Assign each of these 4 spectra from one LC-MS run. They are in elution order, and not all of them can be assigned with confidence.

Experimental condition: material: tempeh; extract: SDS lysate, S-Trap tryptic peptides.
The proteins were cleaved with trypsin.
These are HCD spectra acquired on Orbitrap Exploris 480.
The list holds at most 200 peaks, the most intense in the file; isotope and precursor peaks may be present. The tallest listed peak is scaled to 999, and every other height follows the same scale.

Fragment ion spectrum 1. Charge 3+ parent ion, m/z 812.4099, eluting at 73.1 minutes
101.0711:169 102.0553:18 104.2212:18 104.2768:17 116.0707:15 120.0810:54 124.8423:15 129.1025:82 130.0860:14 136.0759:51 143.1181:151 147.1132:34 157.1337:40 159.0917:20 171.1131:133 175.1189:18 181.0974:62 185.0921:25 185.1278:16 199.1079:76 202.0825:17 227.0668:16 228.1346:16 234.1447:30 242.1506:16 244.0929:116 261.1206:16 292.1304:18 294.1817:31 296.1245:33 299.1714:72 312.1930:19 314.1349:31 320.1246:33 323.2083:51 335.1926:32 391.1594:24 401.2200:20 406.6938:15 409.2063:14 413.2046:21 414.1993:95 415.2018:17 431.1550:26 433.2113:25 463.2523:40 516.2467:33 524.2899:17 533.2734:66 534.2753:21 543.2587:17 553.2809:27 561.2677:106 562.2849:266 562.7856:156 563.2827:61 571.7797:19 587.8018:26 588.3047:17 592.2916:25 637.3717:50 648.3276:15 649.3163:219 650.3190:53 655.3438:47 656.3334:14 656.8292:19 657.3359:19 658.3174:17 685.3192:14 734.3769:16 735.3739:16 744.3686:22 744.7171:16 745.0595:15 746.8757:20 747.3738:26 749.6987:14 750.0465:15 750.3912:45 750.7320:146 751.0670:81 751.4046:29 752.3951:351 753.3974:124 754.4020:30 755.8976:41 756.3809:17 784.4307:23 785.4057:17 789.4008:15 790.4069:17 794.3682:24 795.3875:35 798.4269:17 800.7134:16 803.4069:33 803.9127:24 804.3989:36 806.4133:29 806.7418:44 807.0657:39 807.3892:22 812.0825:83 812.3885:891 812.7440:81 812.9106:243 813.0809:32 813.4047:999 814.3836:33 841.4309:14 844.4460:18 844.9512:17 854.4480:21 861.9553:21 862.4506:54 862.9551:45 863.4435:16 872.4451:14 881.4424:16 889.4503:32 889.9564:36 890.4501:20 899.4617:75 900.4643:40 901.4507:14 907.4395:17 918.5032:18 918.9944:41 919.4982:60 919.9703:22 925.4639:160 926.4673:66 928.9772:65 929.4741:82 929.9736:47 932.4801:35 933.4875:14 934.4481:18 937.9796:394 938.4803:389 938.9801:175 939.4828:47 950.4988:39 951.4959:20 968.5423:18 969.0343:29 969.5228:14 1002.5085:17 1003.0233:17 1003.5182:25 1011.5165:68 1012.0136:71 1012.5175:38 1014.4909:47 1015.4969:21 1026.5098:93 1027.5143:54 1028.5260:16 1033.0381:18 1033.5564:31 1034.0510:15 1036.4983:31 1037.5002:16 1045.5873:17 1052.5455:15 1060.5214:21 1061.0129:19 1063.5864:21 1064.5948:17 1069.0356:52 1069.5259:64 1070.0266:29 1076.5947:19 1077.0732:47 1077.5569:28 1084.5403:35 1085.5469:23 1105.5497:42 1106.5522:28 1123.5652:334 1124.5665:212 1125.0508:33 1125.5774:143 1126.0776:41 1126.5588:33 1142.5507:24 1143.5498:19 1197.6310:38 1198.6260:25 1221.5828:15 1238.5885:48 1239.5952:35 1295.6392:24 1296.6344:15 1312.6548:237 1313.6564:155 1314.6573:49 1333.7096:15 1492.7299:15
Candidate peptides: {"GLQDFPPKSNLDPTIYGEQTSK": "75%", "anything else": "25%"}
Ion assignments: imm Q = 101.07, imm E = 102.06, imm F = 120.08, y1-H2O+ = 129.10, y1-NH3+ = 130.09, imm Y = 136.08, a2+ = 143.12, y1+ = 147.11, b2+ = 171.11, internal-PT-H2O = 181.10, internal-PT = 199.11, internal-SN = 202.08, internal-NL = 228.13, y2+ = 234.14, internal-LQ = 242.15, internal-QD = 244.09, internal-PTI-H2O = 294.18, internal-DPT-H2O = 296.12, b3+ = 299.17, internal-PTI = 312.19, internal-DPT = 314.13, internal-PPK = 323.21, y3+ = 335.19, internal-QDF = 391.16, y7++ = 406.69, b4+ = 414.20, b4+ M+1 = 415.20, y4+ = 463.25, a5+ = 533.27, a5+ M+1 = 534.28, b5-H2O+ = 543.26, y10-H2O++ = 553.28, b5+ = 561.27, y10++ = 562.28, y10++ M+1 = 562.79, y10++ M+2 = 563.28, y5+ = 592.29, internal-PPKSNL = 637.37, y6+ = 649.32, y6+ M+1 = 650.32, internal-PKSNLD = 655.34, b12++ = 656.83, b12++ M+1 = 657.34, b6+ = 658.32, b14-H2O++ = 746.88, b14-NH3++ = 747.37, y7-H2O+ = 794.37, prec-H2O+++ = 806.41, prec-H2O+++ M+1 = 806.74, y16++ = 889.45, y16++ M+1 = 889.96, y16++ M+2 = 890.45, y8+ = 925.46, y8+ M+1 = 926.47, y17-H2O++ = 928.98, y17-NH3++ = 929.47, y17-NH3++ M+1 = 929.97, y17++ = 937.98, y17++ M+1 = 938.48, y17++ M+2 = 938.98, y17++ M+3 = 939.48, y18-H2O++ = 1002.51, y18++ = 1011.52, y18++ M+1 = 1012.01, y18++ M+2 = 1012.52, y9+ = 1026.51, y9+ M+1 = 1027.51, y9+ M+2 = 1028.53, y19-NH3++ = 1060.52, y19++ = 1069.04, b10+ = 1084.54, b10+ M+1 = 1085.55, y10-H2O+ = 1105.55, y10-H2O+ M+1 = 1106.55, y10+ = 1123.57, y10+ M+1 = 1124.57, y10+ M+2 = 1125.58, b11+ = 1197.63, b11+ M+1 = 1198.63, y11+ = 1238.59, y11+ M+1 = 1239.60, b12-NH3+ = 1295.64, b12-NH3+ M+1 = 1296.63, b12+ = 1312.65, b12+ M+1 = 1313.66, b12+ M+2 = 1314.66

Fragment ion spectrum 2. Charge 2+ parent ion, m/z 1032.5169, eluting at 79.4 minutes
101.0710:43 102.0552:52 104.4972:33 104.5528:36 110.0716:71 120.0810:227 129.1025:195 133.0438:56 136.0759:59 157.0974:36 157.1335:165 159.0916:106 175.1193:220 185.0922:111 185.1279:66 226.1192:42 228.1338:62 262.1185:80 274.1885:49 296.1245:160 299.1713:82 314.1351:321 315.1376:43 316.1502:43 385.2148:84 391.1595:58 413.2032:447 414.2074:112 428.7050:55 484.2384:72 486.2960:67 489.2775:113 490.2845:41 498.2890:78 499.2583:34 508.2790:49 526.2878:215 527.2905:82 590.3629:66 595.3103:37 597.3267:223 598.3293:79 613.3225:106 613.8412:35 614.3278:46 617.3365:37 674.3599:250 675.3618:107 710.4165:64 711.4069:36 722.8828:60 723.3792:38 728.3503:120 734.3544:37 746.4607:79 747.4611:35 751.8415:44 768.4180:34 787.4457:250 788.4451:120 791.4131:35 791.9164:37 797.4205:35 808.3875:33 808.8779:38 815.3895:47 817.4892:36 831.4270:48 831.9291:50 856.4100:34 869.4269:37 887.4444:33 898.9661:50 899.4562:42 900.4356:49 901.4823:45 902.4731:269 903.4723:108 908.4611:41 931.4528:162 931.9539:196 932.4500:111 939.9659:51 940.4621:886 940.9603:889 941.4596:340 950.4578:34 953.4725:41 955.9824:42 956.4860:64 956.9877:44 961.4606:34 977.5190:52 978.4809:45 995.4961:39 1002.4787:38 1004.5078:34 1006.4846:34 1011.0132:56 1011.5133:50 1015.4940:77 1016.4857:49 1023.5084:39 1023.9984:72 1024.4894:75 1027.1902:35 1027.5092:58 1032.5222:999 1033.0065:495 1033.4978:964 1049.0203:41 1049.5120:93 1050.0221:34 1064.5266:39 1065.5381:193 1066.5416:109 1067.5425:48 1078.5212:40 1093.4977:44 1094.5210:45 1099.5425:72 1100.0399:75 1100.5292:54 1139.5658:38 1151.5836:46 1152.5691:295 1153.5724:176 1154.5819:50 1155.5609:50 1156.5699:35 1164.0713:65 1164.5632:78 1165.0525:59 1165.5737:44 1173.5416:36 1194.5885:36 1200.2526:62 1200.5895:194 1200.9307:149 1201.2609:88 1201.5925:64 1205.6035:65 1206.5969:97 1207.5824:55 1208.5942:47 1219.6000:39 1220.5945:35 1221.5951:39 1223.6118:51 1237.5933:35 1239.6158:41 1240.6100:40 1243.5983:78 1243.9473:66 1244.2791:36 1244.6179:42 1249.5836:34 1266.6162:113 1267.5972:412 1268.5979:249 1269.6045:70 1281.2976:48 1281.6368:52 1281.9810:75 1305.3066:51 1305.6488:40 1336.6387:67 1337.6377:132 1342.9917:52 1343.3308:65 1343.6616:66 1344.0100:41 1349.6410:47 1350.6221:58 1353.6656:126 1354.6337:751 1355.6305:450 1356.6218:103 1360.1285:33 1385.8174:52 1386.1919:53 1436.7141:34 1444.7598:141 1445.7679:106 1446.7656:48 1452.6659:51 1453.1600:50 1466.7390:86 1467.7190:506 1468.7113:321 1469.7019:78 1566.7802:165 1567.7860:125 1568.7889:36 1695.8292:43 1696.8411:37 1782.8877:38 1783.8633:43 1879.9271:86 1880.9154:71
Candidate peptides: {"AIPSEVLSN[Deamidated]SYN[Deamidated]LGQSQVR": "98%"}
PTMs: deamidation on N9 and deamidation on N12
Share of listed intensity explained: 57%
Bond coverage: 15 of 18
Ion assignments: imm Q = 101.07, imm E = 102.06, imm Y = 136.08, internal-PS-CO = 157.10, a2+ = 157.13, y1+ = 175.12, internal-PS = 185.09, b2+ = 185.13, internal-QV = 228.13, y2+ = 274.19, internal-PSE-H2O = 296.12, internal-LGQ = 299.17, internal-PSE = 314.14, internal-PSE M+1 = 315.14, internal-SEV = 316.15, internal-PSEV = 413.20, internal-PSEV M+1 = 414.21, y4+ = 489.28, y4+ M+1 = 490.28, internal-PSEVL = 526.29, internal-PSEVL M+1 = 527.29, b6+ = 597.33, b6+ M+1 = 598.33, internal-PSEVLS = 613.32, internal-PSEVLS M+1 = 614.33, y5+ = 617.34, y6+ = 674.36, y6+ M+1 = 675.36, b7+ = 710.42, y13++ = 734.35, y7+ = 787.45, y7+ M+1 = 788.45, y8+ = 902.47, y8+ M+1 = 903.47, y17-H2O++ = 931.45, y17-H2O++ M+1 = 931.95, y17-H2O++ M+2 = 932.45, y17++ = 940.46, y17++ M+1 = 940.96, y17++ M+2 = 941.46, prec-H2O++ = 1023.51, prec-NH3++ = 1024.00, prec++ = 1032.52, y9+ = 1065.54, y9+ M+1 = 1066.54, y9+ M+2 = 1067.54, y10+ = 1152.57, y10+ M+1 = 1153.57, y10+ M+2 = 1154.58, y11-H2O+ = 1249.58, y11+ = 1267.60, y11+ M+1 = 1268.60, y11+ M+2 = 1269.60, y12+ = 1354.63, y12+ M+1 = 1355.63, y13+ = 1467.72, y13+ M+1 = 1468.71, y13+ M+2 = 1469.70, y14+ = 1566.78, y14+ M+1 = 1567.79, y14+ M+2 = 1568.79, y15+ = 1695.83, y15+ M+1 = 1696.84, y17+ = 1879.93, y17+ M+1 = 1880.92

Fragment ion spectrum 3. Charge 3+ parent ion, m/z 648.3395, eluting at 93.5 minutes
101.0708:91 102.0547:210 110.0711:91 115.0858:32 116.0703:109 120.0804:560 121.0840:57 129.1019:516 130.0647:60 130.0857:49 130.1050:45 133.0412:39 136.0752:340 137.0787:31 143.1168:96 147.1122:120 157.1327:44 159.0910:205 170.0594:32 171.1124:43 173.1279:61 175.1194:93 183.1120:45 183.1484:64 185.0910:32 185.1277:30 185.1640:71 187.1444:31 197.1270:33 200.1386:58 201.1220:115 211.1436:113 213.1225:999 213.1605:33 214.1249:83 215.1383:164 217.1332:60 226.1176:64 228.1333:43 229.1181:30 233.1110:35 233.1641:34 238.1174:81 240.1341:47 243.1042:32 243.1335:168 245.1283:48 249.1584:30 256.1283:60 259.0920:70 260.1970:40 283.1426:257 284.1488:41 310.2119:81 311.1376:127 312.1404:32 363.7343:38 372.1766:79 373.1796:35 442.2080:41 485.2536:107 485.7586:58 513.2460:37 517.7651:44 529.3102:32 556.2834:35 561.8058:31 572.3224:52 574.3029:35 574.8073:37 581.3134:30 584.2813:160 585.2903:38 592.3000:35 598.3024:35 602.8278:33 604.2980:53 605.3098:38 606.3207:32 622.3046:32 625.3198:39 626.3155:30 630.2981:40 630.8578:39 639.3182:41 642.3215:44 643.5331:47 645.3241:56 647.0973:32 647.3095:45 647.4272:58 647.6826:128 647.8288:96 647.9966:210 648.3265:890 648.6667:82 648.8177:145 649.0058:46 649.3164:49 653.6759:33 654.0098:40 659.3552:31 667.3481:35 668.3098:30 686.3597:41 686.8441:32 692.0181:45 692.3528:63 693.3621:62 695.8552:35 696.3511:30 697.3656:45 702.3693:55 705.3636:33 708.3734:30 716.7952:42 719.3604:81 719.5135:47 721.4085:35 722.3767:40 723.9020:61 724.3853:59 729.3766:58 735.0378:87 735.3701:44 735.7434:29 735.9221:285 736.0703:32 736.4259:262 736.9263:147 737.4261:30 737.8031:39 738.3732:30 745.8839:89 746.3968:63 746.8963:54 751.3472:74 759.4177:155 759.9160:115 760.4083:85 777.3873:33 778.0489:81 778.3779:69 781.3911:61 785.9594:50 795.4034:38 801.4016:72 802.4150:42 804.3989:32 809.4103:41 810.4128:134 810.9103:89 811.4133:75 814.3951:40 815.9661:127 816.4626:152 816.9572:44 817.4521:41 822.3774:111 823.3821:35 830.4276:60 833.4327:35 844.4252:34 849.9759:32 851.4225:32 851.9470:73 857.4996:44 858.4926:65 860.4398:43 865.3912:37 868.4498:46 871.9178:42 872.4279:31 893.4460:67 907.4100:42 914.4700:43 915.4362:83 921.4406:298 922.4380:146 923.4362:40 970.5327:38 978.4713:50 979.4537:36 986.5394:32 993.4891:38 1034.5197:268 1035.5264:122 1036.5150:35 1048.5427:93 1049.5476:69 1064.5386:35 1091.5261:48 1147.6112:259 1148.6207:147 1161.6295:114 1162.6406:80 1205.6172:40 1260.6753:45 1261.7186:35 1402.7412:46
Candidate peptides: {"AVDAQHEAVILPSAWAAPP": "99%"}
PTMs: none
Share of listed intensity explained: 25%
Bond coverage: 9 of 18
Cleavage: one end was not made by the enzyme
Ion assignments: imm Q = 101.07, imm E = 102.05, imm H = 110.07, y1+ = 116.07, a2+ = 143.12, imm W = 159.09, b2+ = 171.11, y2+ = 213.12, y2+ M+1 = 214.12, internal-PSA-H2O = 238.12, internal-AAP = 240.13, internal-PSA = 256.13, internal-PSAW = 442.21, internal-PSAWA = 513.25, b10++ = 517.77, b11++ = 574.30, b11++ M+1 = 574.81, internal-PSAWAA = 584.28, internal-PSAWAA M+1 = 585.29, b8+ = 822.38, b8+ M+1 = 823.38, b16++ = 830.43, a9+ = 893.45, b18++ = 914.47, b9+ = 921.44, b9+ M+1 = 922.44, b9+ M+2 = 923.44, b10+ = 1034.52, b10+ M+1 = 1035.53, b11+ = 1147.61, b11+ M+1 = 1148.62, b14+ = 1402.74

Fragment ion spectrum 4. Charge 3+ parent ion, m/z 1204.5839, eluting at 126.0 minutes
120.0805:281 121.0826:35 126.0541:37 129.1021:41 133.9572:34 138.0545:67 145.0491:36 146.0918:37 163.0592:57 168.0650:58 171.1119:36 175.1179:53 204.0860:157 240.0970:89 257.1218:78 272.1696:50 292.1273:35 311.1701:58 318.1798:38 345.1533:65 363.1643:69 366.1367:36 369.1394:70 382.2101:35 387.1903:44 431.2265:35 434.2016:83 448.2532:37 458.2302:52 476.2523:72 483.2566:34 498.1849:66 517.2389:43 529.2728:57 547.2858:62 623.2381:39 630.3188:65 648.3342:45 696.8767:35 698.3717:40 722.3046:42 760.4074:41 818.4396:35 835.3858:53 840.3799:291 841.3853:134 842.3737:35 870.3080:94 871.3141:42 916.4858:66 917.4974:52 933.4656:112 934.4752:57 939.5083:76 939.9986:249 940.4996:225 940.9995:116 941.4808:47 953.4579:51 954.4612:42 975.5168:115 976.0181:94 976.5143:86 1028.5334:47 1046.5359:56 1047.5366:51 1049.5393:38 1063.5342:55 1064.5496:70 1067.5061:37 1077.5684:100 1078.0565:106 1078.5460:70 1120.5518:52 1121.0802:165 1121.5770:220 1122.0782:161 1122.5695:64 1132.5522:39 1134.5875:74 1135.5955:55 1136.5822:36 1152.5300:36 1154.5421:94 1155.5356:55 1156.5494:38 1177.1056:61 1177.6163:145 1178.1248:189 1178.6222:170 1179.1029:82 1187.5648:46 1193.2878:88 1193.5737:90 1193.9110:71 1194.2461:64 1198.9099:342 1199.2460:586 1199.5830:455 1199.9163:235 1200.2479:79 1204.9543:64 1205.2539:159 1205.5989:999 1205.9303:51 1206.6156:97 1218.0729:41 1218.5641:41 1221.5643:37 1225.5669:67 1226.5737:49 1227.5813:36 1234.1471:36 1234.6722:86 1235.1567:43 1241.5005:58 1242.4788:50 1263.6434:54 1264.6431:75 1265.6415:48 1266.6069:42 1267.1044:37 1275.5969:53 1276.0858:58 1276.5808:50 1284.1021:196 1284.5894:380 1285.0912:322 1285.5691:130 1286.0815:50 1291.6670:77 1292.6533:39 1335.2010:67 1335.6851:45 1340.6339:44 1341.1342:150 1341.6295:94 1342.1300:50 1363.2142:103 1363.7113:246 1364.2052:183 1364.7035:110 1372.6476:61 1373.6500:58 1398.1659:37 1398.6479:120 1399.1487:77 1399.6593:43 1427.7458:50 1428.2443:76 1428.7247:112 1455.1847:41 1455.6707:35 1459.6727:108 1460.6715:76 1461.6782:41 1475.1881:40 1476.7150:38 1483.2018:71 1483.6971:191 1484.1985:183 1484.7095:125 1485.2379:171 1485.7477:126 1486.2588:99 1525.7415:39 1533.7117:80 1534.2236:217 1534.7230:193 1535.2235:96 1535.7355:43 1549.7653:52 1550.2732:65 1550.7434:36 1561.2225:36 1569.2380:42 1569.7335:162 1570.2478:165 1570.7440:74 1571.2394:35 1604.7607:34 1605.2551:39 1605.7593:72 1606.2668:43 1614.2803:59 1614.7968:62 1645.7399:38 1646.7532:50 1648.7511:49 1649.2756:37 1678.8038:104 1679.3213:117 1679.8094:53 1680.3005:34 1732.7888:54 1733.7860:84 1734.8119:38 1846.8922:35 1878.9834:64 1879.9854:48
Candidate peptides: {"QQEEENEGSNILSGFAPEFLKEAFGVN[Deamidated]MQIVR": "40%", "QQEEENEGSNILSGFAPEFLKEAFGVNMQ[Deamidated]IVR": "20%", "anything else": "40%"}
These differ only in where the modification sits.
Ion assignments (first sequence): imm F = 120.08, imm F M+1 = 121.08, y1+ = 175.12, b2-NH3+ = 240.10, b2+ = 257.12, b3-NH3+ = 369.14, internal-KEAF = 476.25, b4-NH3+ = 498.18, y12++ = 696.88, y14-NH3++ = 818.44, b7-NH3+ = 870.31, b7-NH3+ M+1 = 871.31, y16++ = 940.00, y16++ M+1 = 940.50, y16++ M+2 = 941.00, y17++ = 975.52, y17++ M+1 = 976.02, y17++ M+2 = 976.51, y9+ = 1064.55, y19++ = 1077.57, y20++ = 1121.08, y20++ M+1 = 1121.58, y20++ M+2 = 1122.08, y21++ = 1177.62, y21++ M+1 = 1178.12, y21++ M+2 = 1178.62, prec-NH3+++ = 1198.91, prec-NH3+++ M+1 = 1199.25, prec-NH3+++ M+2 = 1199.58, prec-NH3+++ M+3 = 1199.92, y22++ = 1234.15, b11-NH3+ = 1241.50, y11+ = 1264.64, y11+ M+1 = 1265.64, y25++ = 1363.21, y25++ M+1 = 1363.71, y25++ M+2 = 1364.21, y25++ M+3 = 1364.70, y26++ = 1427.75, y26++ M+1 = 1428.24, b27-NH3++ = 1475.19, b27++ = 1483.70, b27++ M+1 = 1484.20, b27++ M+2 = 1484.71, b29-NH3++ = 1604.76, b29-NH3++ M+1 = 1605.26, b29-NH3++ M+2 = 1605.76, b29-NH3++ M+3 = 1606.27, b15-NH3+ = 1645.74, b15-NH3+ M+1 = 1646.75, b16+ = 1733.79, y16+ = 1878.98, y16+ M+1 = 1879.99